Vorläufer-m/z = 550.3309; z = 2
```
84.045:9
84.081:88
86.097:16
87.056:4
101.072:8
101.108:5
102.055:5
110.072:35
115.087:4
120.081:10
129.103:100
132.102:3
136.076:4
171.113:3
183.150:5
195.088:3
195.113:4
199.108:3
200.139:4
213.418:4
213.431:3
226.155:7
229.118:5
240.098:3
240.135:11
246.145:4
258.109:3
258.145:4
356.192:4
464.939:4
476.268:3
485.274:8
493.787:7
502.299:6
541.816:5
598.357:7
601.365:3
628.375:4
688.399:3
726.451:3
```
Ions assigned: 132.102 = y1 | 246.145 = y2 | 502.299 = y4 | 601.365 = y5 | 258.145 = b2 | 598.357 = b5 | 726.451 = b6 | 229.118 = y2-NH3 | 356.192 = y3-H2O | 485.274 = y4-NH3 | 240.135 = b2-H2O | 476.268 = b8-NH3++ | 101.108 = a1 | 541.816 = precursor-NH3++ | 84.045 = immonium E-H2O | 84.081 = immonium K-NH3 | 86.097 = immonium L/I | 87.056 = immonium N | 101.072 = immonium Q | 102.055 = immonium E
Interpretation: KEQIVKQNL (0.99)
Mods: none; Formula: C48H86N14O15; Calculated mass: 1098.6397 Da; Error: +6.8 ppm; Share of listed intensity explained: 49%; Backbone bonds with an ion: 6 of 8; Precursor neutral mass: 1098.647 Da; Stretches of unproven order: K1-E2, Q3-I4

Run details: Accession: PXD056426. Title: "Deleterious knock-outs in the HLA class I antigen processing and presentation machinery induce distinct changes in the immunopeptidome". Taxonomy: Homo sapiens. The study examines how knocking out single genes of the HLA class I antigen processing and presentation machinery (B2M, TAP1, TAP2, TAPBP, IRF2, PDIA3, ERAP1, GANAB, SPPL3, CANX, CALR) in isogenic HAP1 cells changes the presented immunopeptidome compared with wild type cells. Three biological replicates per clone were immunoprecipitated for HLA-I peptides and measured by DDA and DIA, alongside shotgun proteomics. Conditions of this sample: strain: HAP1; material: cultured cells; extract: HLA class I immunopeptides (W6/32 immunoprecipitation). No protease step here; the peptides were measured undigested. MS instrument: Q Exactive HF | fragmentation: HCD.